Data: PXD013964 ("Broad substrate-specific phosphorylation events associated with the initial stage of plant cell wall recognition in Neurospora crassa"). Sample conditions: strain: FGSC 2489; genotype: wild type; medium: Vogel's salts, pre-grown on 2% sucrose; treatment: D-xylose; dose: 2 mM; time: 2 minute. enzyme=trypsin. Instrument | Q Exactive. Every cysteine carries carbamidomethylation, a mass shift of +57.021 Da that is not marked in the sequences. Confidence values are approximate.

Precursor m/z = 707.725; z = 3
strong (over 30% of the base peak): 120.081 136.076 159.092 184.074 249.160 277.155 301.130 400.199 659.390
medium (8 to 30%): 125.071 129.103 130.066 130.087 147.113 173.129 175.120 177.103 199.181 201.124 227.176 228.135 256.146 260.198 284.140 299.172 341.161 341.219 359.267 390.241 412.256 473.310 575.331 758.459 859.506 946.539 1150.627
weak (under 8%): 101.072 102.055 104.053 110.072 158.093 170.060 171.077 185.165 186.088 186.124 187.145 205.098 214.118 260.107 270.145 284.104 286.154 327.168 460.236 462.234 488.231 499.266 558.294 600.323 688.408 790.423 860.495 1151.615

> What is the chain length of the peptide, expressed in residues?
18 residues.

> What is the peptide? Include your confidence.
LYLINAPWGFSTVWNVIK
Estimated confidence: 99%

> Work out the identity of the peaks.
120.081 immonium F | 129.103 y1-H2O | 130.087 y1-NH3 | 136.076 immonium Y | 147.113 y1 | 158.093 int. NA-CO | 159.092 immonium W | 173.129 int. TV-CO | 177.103 int. GF-CO | 186.088 int. NA | 186.124 int. NV-CO | 199.181 int. LI-CO | 201.124 int. TV | 205.098 int. GF | 214.118 int. NV | 227.176 int. LI | 228.135 int. IN | 249.160 a2 | 256.146 int. PW-CO | 260.198 y2 | 277.155 b2 | 284.140 int. PW | 286.154 int. VW | 299.172 int. INA | 301.130 int. WN | 341.161 int. PWG | 341.219 int. LIN | 359.267 y3 | 390.241 b3 | 400.199 int. VWN | 412.256 int. LINA | 473.310 y4 | 488.231 int. PWGF | 499.266 int. VWNV | 659.390 y5 | 688.408 b6 | 758.459 y6 | 859.506 y7 | 946.539 y8 | 1150.627 y10

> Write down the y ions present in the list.
y1, y2, y3, y4, y5, y6, y7, y8 and y10.

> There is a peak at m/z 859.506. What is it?
The peak at m/z 859.506 is y7: the last 7 residues (TVWNVIK), charge 1+.

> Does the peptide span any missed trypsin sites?
No missed cleavages.